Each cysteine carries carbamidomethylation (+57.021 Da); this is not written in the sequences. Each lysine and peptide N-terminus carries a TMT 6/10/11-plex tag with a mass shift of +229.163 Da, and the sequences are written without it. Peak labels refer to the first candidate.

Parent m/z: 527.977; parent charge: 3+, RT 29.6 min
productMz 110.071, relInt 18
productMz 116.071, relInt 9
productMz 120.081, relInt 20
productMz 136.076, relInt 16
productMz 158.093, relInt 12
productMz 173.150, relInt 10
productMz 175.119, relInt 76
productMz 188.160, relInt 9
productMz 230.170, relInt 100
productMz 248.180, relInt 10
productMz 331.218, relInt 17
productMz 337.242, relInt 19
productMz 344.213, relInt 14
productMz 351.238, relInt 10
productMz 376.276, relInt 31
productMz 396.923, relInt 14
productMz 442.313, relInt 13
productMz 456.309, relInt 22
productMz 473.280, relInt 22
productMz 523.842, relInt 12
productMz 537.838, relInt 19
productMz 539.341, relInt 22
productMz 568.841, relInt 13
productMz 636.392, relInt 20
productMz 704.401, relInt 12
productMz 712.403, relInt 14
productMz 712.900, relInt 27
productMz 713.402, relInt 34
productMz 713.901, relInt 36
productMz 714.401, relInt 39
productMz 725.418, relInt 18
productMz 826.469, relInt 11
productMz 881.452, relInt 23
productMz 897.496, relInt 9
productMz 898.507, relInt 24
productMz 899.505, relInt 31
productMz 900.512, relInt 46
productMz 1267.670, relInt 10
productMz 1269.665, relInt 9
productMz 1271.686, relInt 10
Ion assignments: 175.12 (y1 +R), 881.45 (y7), 344.21 (b1 +N), 351.24 (b2(2+) +K), 456.31 (b4(2+) +PL), 537.84 (b5(2+) +Y), 704.40 (b8(2+) +FAD), 158.09 (y1-NH3), 120.08 (imm F), 136.08 (imm Y), 230.17 (tag ion)
Putative IDs: {"NKPLYFADR": 0.98}
Formula: C68[13C]8H118N16[15N]2O18
Theoretical neutral mass: 1580.9081 Da
Share of listed intensity explained: 37%
Bonds covered: 5 of 8
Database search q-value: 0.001
Taxon: Homo sapiens
Specificity: one end was not made by the enzyme
Residues the ladder does not order: P3-L4, F6-D8

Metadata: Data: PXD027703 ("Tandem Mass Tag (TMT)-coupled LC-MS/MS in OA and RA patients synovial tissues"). The material is from Homo sapiens. Experimental condition: run type: fraction series; material: synovial tissue; mixed groups: rheumatoid arthritis pools and osteoarthritis pools; extract: high pH reversed-phase peptide fraction. Protein digestion was performed with trypsin. The instrument in this experiment was Q Exactive; ions were fragmented by HCD.